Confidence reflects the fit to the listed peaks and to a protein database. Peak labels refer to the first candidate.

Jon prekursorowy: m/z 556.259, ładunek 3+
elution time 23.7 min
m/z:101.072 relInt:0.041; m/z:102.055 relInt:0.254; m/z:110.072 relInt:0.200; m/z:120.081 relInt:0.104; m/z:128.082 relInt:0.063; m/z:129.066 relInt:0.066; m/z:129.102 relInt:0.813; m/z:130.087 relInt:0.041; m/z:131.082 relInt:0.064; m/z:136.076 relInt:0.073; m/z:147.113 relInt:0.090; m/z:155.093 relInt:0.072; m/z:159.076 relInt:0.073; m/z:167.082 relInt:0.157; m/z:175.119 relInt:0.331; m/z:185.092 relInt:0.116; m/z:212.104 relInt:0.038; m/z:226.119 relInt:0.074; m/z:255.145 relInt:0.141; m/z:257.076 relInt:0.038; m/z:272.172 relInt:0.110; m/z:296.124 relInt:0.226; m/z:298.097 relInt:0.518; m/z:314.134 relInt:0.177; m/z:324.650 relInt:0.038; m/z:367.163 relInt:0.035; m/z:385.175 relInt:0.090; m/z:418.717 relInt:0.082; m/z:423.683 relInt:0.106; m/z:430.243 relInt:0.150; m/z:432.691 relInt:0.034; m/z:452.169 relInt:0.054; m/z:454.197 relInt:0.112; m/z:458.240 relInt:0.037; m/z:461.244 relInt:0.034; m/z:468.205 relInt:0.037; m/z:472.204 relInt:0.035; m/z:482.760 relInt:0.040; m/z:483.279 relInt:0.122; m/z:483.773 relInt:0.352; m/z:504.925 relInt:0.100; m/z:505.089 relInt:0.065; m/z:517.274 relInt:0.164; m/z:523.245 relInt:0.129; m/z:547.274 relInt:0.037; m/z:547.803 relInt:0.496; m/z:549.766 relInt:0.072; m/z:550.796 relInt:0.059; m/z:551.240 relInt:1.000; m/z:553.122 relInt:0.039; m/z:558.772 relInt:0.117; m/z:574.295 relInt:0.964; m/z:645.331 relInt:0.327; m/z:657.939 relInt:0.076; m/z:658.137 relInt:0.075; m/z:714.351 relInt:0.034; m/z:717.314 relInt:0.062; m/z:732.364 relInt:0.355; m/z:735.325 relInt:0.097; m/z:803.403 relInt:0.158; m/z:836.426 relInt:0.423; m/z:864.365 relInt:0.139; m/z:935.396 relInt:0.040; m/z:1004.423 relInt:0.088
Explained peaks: 175.119 -> y(1); 272.172 -> y(2); 430.243 -> y(4); 517.274 -> y(5); 574.295 -> y(6); 645.331 -> y(7); 732.364 -> y(8); 803.403 -> y(9); 558.772 -> y(12)^2+; 298.097 -> b(2); 452.169 -> b(4); 551.240 -> b(5); 324.650 -> b(6)^2+; 735.325 -> b(7); 864.365 -> b(8); 432.691 -> b(8)^2+; 935.396 -> b(9); 468.205 -> b(9)^2+; 255.145 -> y(2)-NH3; 714.351 -> y(8)-H2O; 549.766 -> y(12)-H2O^2+; 717.314 -> b(7)-H2O; 423.683 -> b(8)-H2O^2+; 1004.423 -> b(10)-H2O; 523.245 -> a(5); 101.072 -> AG-CO internal; 129.066 -> AG internal; 131.082 -> AS-CO internal; 159.076 -> AS internal; 167.082 -> PS-H2O internal; 185.092 -> PS internal; 296.124 -> PSE-H2O internal; 314.134 -> PSE internal; 385.175 -> PSEA internal; 472.204 -> PSEAS internal; 102.055 -> imm. E; 110.072 -> imm. H
Matches:
1. HC(cam)PGVPSEASAGSGTPR 99%
Elemental formula: C67H107N23O25S; Calculated mass: 1665.7529 Da; Share of listed intensity explained: 65%; Backbone bonds with an ion: 13 of 16; Protein: Prolyl hydroxylase EGLN2 (EGLN2, Q96KS0); Residues: 49-65; Species: Homo sapiens; Precursor neutral mass: 1665.755 Da

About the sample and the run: The sample was sourced from Homo sapiens. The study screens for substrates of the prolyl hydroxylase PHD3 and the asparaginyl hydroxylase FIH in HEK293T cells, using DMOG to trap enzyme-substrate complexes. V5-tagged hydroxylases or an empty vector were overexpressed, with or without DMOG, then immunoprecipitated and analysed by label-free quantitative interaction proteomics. Sample conditions: strain: HEK293T; medium: DMEM with 10% fetal calf serum and 2 mM glutamine; method: Q Exactive, HCD, label-free. Fragmentation: HCD.